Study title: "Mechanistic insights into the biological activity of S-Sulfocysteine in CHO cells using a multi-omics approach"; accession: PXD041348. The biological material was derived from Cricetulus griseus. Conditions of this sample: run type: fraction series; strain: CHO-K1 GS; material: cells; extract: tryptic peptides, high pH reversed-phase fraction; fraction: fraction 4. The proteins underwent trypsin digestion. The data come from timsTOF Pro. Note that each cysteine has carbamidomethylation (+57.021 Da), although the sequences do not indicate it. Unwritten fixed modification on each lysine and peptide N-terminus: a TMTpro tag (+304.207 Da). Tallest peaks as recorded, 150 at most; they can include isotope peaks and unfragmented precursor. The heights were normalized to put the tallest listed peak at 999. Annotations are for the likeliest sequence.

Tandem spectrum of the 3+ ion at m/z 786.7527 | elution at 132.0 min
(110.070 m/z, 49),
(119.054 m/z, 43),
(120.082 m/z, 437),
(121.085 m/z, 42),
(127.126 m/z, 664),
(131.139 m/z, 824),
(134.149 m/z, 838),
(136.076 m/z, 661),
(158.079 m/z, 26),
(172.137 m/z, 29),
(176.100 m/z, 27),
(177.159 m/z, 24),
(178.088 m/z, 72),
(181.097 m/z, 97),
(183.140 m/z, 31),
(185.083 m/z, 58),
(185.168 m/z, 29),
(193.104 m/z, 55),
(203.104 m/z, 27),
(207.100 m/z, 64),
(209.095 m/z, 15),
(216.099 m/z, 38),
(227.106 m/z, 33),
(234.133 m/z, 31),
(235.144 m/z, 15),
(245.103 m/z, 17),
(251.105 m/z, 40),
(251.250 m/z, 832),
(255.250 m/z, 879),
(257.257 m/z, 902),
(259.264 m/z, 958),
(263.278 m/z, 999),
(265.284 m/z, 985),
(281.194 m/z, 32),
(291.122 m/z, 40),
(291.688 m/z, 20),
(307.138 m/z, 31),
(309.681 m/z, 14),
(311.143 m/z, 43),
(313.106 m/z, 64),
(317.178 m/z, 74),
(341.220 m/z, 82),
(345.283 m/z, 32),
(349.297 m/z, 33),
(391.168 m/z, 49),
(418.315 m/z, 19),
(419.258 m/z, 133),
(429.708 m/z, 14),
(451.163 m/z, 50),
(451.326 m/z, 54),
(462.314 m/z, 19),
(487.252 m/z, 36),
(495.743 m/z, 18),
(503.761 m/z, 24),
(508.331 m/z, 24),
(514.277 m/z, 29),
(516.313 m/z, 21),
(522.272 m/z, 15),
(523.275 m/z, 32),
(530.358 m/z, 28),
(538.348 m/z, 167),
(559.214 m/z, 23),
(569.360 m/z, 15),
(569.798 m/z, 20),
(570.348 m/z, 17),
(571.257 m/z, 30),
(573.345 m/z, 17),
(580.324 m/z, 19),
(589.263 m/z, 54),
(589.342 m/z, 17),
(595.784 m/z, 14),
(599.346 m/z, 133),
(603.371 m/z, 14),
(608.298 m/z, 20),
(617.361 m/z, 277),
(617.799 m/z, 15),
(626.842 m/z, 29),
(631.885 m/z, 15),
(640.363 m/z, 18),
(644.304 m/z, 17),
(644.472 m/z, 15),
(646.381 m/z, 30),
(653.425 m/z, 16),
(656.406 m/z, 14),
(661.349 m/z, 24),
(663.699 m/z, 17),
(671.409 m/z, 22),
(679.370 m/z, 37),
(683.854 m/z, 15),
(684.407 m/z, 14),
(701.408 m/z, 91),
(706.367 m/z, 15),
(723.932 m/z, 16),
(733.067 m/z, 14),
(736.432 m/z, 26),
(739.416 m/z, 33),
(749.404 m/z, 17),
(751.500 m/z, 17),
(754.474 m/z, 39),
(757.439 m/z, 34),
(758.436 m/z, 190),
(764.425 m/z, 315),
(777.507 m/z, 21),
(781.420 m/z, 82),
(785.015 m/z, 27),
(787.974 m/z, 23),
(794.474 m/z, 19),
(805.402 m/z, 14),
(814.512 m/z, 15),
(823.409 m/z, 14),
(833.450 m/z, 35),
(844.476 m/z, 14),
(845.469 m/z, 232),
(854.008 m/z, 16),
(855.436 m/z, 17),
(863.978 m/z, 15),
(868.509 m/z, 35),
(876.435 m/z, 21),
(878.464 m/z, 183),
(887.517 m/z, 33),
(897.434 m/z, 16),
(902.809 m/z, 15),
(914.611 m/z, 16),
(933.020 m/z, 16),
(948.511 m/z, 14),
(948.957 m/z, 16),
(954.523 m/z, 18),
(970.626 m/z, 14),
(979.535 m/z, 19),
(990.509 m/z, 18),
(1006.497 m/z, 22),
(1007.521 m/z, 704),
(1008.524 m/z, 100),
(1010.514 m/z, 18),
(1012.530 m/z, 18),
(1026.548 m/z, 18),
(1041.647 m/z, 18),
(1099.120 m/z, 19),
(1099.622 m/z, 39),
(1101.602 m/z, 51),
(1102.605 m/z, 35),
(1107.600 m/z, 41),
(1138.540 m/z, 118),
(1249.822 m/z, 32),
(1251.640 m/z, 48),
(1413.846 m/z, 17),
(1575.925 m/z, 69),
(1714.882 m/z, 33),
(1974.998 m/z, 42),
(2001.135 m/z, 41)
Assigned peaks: y1 451.326; y2 538.348; y3 701.408; y4 758.436; y5 845.469; y7 1107.600; b1 419.258; b2 516.313; b3 617.361; b4 764.425; b5 878.464; b6 1007.521; b7 1138.540; b8 1251.640; y6-H2O 990.509; b3-H2O 599.346; a4 736.432; int PTFNE 589.263; imm F 120.082; imm Y 136.076; reporter 127.126; reporter 131.139; reporter 134.149; imm F iso1 121.085; b6 iso1 1008.524
Peptide call: NPTFNEMLVYSGYSK
Estimated probability: 99%
Modifications: only the fixed ones; Calculated monoisotopic mass: 2357.2223 Da; Mass error: +5.9 ppm; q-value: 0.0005; Precursor neutral mass: 2357.236 Da; Order not shown by the fragments: V9-Y10